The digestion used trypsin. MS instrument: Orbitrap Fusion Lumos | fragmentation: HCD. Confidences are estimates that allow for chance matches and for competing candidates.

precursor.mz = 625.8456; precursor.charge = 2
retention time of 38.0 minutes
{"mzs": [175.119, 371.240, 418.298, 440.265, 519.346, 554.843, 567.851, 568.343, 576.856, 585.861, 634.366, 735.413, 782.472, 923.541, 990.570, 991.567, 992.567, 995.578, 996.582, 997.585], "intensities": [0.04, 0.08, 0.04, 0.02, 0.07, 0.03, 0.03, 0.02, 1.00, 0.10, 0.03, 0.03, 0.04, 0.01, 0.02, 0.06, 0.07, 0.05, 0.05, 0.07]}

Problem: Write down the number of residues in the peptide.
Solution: 8 residues in total.

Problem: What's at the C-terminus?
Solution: R, arginine.

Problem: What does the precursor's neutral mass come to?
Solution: 1249.677 Da, from (m/z − 1.00728) × 2.

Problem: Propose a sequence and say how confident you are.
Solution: [+304.2071]-LTPPS[+79.9663]PVR
Certainty: 0.99

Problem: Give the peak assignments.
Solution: 576.86 is parent-H3PO4 2+, 371.24 is y3, 519.35 is b2, 418.30 is b1, 782.47 is b5-H3PO4, 175.12 is y1, 634.37 is y6-H3PO4, 735.41 is y7-H3PO4, 440.27 is y4-H3PO4